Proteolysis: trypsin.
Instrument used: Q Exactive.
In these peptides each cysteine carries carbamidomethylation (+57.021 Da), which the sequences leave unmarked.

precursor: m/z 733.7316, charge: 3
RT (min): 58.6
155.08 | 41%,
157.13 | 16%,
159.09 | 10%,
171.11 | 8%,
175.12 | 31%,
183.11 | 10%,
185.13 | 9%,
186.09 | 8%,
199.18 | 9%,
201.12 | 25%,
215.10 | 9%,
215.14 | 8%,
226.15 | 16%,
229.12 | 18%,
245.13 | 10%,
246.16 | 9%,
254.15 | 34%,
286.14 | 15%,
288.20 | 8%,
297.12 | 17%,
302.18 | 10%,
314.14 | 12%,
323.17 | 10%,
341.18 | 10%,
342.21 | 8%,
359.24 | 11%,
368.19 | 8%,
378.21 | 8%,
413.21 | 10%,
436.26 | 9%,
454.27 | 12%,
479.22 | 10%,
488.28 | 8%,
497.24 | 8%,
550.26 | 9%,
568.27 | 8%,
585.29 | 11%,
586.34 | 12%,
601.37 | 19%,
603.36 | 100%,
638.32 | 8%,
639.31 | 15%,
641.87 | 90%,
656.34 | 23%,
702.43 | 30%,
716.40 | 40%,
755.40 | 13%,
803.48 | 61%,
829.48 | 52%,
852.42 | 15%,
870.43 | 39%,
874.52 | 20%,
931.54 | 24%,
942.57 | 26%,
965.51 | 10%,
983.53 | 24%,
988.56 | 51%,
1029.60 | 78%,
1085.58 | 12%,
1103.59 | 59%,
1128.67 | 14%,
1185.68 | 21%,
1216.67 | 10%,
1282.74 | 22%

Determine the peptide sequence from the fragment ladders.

Precursor neutral mass is 2198.173 Da (m/z 733.7316, charge state 3+).

For the y series, read from the C-terminus and start from water plus a proton (19.018):
y1 175.12: +156.10 = R
y2 246.16: +71.04 = A
y3 359.24: +113.08 = L/I
y5 603.36: +244.12 = a gap that may be F + P, or L/I + M (this step gives no order)
y6 702.43: +99.07 = V
y7 803.48: +101.05 = T
y8 874.52: +71.04 = A
y9 931.54: +57.02 = G
y10 988.56: +57.02 = G
y11 1103.59: +115.03 = D
y12 1216.67: +113.08 = L/I
Spacing between the final y ion and MH+: 982.51 = an unread stretch

b series, read from the N-terminus, beginning at a proton (1.007):
b2 186.09: +185.08 = a gap that may be A + N, or G + Q (this step gives no order)
b3 314.14: +128.05 = Q
b4 413.21: +99.07 = V
b6 585.29: +172.08 = a gap that may be A + T (this step gives no order)
b7 656.34: +71.05 = A
b8 755.40: +99.06 = V
b9 870.43: +115.03 = D

Joining the ladders at b 870.43 and y 1216.67: 113.09 = L/I

Sequence with mass gaps: [gap 185.08]QV[gap 172.08]AVDLLDGGATV[gap 244.12]LAR. Any L could be I.

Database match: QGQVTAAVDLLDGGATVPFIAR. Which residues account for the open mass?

185.08 Da is QG, whose residues add up to 185.080.
172.08 Da is TA, whose residues add up to 172.085.
244.12 Da is PF, whose residues add up to 244.121.
Peptide mass: 2198.170 Da (calculated).

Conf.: 99%
Fragment matches: [(157.13, "int IA-CO"), (171.11, "int AV"), (175.12, "y1+"), (183.11, "int VT-H2O"), (185.13, "int IA"), (186.09, "b2+"), (201.12, "int VT"), (215.10, "int VD"), (229.12, "int DL"), (245.13, "int PF"), (246.16, "y2+"), (286.14, "int AVD"), (297.12, "b3-NH3+"), (302.18, "y5++"), (314.14, "b3+"), (359.24, "y3+"), (413.21, "b4+"), (497.24, "b5-NH3+"), (568.27, "b6-NH3+"), (585.29, "b6+"), (586.34, "y5-NH3+"), (603.36, "y5+"), (639.31, "b7-NH3+"), (656.34, "b7+"), (702.43, "y6+"), (755.40, "b8+"), (803.48, "y7+"), (852.42, "b9-H2O+"), (870.43, "b9+"), (874.52, "y8+"), (931.54, "y9+"), (965.51, "b10-H2O+"), (988.56, "y10+"), (1085.58, "y11-H2O+"), (1103.59, "y11+"), (1216.67, "y12+")]